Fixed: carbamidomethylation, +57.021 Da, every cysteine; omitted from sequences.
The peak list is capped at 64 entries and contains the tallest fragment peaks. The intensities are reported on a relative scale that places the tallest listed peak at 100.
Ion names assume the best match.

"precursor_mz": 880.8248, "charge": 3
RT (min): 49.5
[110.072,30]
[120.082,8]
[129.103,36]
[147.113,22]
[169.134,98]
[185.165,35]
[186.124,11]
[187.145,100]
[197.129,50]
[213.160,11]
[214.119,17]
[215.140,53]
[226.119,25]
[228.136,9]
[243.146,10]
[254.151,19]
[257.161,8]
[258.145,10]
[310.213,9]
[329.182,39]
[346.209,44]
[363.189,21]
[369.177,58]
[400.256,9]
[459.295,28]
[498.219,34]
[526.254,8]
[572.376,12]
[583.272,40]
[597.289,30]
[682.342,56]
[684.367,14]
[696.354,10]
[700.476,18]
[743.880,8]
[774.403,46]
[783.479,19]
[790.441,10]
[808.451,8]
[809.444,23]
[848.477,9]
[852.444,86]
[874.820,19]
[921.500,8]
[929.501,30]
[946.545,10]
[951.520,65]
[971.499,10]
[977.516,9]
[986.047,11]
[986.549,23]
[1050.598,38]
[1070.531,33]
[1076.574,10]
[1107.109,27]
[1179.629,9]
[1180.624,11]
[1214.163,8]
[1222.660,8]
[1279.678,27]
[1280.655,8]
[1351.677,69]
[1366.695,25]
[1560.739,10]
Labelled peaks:
mz,ion
187.145,a2
215.140,b2
197.129,b2-18
346.209,y3
329.182,b3
129.103,y1-18
110.072,imm H
929.501,y17(2+)
459.295,y4
1107.109,y20(2+)
1279.678,y11
1366.695,y12
809.444,y22(3+)
986.549,y18(2+)+i
147.113,y1
783.479,b7
874.820,p-18(3+)
700.476,y6
572.376,y5
986.047,y18(2+)
258.145,y2-17
946.545,y8
977.516,y18-17(2+)
120.082,imm F
743.880,y13-17(2+)
257.161,y2-18
1222.660,y10
Peptide candidates:
- TLNVNKIIALGHSGFEMDKLIAQK: very high, 99%
PTMs: none
Chemical formula: C118H198N32O34S
Error: +2.1 ppm

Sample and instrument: Taxon: Homo sapiens. Peptides were generated by digestion with trypsin. Precursors were fragmented using HCD.